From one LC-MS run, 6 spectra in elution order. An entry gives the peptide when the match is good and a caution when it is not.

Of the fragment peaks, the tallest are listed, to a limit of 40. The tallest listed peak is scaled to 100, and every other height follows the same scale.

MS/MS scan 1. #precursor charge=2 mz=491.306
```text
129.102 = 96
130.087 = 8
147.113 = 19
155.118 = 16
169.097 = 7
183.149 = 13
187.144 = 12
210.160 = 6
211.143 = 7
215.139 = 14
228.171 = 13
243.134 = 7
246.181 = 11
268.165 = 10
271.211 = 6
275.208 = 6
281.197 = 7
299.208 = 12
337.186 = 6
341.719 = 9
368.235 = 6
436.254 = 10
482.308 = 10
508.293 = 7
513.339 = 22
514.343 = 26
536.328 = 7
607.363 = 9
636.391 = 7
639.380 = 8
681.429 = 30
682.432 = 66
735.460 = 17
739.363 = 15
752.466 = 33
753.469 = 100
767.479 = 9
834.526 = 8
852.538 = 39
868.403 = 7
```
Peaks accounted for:
147.113	y_1
639.380	y_5
767.479	y_6
215.139	b_2
129.102	y_1-H2O
130.087	y_1-NH3
187.144	a_2
482.308	prec-H2O++
Peptide: TLKHELLK 90%
Elemental formula: C45H80N12O12
Intensity explained: 24%
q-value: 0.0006
Neutral mass: 980.597 Da
Residues the ladder does not order: T1-L2, H4-L7
Probably co-isolated: KVAPAPAVVK (2+, m/z 490.32): b_2 228.171, y_2 246.181, b_3 299.208, y_5 513.339, y_7 681.429, y_8 752.466

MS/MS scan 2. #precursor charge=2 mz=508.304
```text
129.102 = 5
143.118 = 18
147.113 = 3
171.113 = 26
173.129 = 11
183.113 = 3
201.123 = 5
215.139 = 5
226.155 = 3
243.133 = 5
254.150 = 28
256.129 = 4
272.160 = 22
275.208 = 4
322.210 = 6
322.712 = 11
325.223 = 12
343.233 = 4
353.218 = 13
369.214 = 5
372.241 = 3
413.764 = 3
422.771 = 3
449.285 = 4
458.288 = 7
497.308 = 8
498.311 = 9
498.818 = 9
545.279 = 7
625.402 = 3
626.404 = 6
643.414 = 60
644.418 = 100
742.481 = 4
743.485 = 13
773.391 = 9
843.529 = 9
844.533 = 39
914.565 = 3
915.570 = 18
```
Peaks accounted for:
644.418	y_5
322.712	y_5++
743.485	y_6
372.241	y_6++
626.404	y_5-H2O
Peptide: SQGVTVLRR 50%
Neutral mass: 1014.593 Da
Probably co-isolated: VATVPGTLKK (2+, m/z 507.32): y_1 147.113, b_2 171.113, b_3 272.160, y_2 275.208, y_6 643.414, y_7 742.481, y_8 843.529, y_9 914.565

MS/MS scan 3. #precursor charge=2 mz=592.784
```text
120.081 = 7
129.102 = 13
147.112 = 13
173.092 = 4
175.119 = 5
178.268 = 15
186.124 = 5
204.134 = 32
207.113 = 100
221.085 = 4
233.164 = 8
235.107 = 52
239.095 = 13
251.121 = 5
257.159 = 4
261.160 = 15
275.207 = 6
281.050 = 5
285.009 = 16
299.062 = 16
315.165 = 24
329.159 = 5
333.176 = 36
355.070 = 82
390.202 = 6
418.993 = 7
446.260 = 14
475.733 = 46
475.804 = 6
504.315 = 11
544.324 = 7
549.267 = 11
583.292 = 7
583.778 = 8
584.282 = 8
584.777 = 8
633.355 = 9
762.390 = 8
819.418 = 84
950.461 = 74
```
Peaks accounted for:
147.112	y_1
275.207	y_2
504.315	y_4
633.355	y_5
762.390	y_6
819.418	y_7
950.461	y_8
475.733	y_8++
549.267	y_9++
235.107	b_2
129.102	y_1-H2O
207.113	a_2
583.778	prec-H2O++
257.159	QK internal
120.081	imm F
584.282	prec-H2O++ 13C
Peptide: SFMGEETQKK 99%
Elemental formula: C50H81N13O18S
Intensity explained: 57%
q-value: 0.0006
Neutral mass: 1183.553 Da
Residues the ladder does not order: T7-Q8

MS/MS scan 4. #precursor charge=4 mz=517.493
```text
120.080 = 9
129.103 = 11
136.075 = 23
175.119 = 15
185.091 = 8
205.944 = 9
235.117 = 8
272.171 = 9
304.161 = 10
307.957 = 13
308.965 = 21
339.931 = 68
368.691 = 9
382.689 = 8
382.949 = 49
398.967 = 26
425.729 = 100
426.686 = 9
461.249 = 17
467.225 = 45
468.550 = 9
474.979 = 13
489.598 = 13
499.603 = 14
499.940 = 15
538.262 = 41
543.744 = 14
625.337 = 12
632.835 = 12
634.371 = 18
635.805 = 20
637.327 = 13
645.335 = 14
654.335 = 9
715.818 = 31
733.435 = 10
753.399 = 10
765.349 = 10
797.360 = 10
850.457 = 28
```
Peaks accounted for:
175.119	y_1
304.161	y_2
467.225	y_3
538.262	y_4
637.327	y_5
797.360	y_6
426.686	b_6++
543.744	b_8++
635.805	b_10++
715.818	b_11++
765.349	b_12++
136.075	imm Y
Peptide: YC(+57.02)EKRDPHLAC(+57.02)VAYER 99%
Elemental formula: C88H135N27O27S2
Intensity explained: 31%
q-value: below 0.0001
Neutral mass: 2065.943 Da
Residues the ladder does not order: Y1-D6, P7-H8, L9-A10

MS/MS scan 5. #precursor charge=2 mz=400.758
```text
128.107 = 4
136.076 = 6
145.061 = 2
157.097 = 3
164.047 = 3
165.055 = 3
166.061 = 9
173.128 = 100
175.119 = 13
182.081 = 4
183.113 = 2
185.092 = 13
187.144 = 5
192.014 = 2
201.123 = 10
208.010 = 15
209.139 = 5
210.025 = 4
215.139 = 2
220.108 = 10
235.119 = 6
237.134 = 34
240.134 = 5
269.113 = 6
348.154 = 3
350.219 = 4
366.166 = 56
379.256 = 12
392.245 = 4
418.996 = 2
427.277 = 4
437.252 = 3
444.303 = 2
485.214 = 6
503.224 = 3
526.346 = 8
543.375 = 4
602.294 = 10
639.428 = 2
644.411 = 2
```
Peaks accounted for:
175.119	y_1
543.375	y_4
145.061	b_2
526.346	y_4-NH3
639.428	y_5-NH3
240.134	b_3-H2O
392.245	prec-NH3++
Peptide: SGLIRVR 55%; GSLRVLR 5%
Different peptides fit this precursor.
Neutral mass: 799.501 Da

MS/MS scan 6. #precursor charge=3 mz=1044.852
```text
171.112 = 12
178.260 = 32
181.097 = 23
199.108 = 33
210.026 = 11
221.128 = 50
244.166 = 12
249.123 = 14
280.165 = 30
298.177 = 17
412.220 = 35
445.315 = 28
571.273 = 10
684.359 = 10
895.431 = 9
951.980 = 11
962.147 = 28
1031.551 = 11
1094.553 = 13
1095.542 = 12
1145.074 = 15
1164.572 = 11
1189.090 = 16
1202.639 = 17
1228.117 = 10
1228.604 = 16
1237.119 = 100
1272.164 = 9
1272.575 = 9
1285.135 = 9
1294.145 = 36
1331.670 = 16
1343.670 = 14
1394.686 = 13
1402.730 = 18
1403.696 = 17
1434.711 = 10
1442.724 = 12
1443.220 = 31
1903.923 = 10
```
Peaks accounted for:
445.315	y_4
1202.639	y_11
1331.670	y_12
1402.730	y_13
895.431	y_16++
951.980	y_17++
1094.553	y_20++
1145.074	y_21++
1237.119	y_23++
1294.145	y_24++
1442.724	y_27++
962.147	y_27+++
249.123	b_2
1343.670	b_13
1228.117	y_23-H2O++
1228.604	y_23-NH3++
1285.135	y_24-H2O++
221.128	a_2
171.112	VA internal
181.097	PT-H2O internal
199.108	PT internal
280.165	PTV-H2O internal
298.177	PTV internal
412.220	PTVN internal
571.273	PSTGEV internal
1443.220	y_27++ 13C
Peptide: TFPTVNPSTGEVIC(+57.02)QVAEGNKEDVDKAVK 90%
Elemental formula: C134H218N36O48S
Intensity explained: 77%
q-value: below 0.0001
Neutral mass: 3131.534 Da
Residues the ladder does not order: T1-F2, P3-V5, P7-S8, G10-V12, C14-V16, G19-D25, K26-K29

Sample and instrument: Species of origin: Mus musculus. Recorded for this sample: material: liver; time: adult; extract: 80S ribosome (monosome) proteins. The sample was digested using trypsin. Tandem mass spectra were obtained on Orbitrap Fusion Lumos by means of HCD fragmentation.